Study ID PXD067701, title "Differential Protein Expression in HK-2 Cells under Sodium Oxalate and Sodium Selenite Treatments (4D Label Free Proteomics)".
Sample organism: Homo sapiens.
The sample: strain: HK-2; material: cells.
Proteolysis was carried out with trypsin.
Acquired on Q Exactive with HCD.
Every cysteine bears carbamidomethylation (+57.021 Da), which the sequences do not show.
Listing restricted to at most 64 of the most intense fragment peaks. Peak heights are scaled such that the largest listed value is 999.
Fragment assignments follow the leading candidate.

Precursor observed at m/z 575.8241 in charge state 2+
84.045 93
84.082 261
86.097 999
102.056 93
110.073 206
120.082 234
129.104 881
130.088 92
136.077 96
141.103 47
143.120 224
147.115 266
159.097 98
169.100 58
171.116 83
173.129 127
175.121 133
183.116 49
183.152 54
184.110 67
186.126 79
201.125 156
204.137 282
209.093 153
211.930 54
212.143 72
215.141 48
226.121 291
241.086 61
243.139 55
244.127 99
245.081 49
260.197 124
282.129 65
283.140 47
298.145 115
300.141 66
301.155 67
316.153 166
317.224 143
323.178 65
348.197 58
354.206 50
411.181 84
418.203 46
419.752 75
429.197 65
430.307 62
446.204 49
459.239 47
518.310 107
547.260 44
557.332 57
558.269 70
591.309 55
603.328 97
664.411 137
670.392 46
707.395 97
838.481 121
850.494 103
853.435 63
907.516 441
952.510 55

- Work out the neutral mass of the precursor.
  1149.634 Da. Working: subtract the proton mass 1.00728 from the m/z, then multiply by 2.

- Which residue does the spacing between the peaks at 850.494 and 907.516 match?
  Spacing 57.022 -> glycine (G), residue mass 57.021.

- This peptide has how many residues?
  10 residues.

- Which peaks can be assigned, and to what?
  y1+ = 147.115 | y2+ = 204.137 | y3+ = 317.224 | y4+ = 430.307 | y6+ = 664.411 | y7+ = 850.494 | y8+ = 907.516 | y9++ = 518.310 | b3+ = 301.155 | y1-H2O+ = 129.104 | y1-NH3+ = 130.088 | y2-H2O+ = 186.126 | b2-H2O+ = 226.121 | b3-H2O+ = 283.140 | internal-SFL = 348.197 | internal-KGWS = 459.239 | Imm-K-NH3 = 84.082 | Imm-L/I = 86.097 | Imm-F = 120.082

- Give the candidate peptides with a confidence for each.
  DKGWSFLLGK, probability 99%

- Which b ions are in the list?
  b3.

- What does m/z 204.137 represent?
  m/z 204.137 is identified as y2+, representing the last 2 residues (GK), charge 1+.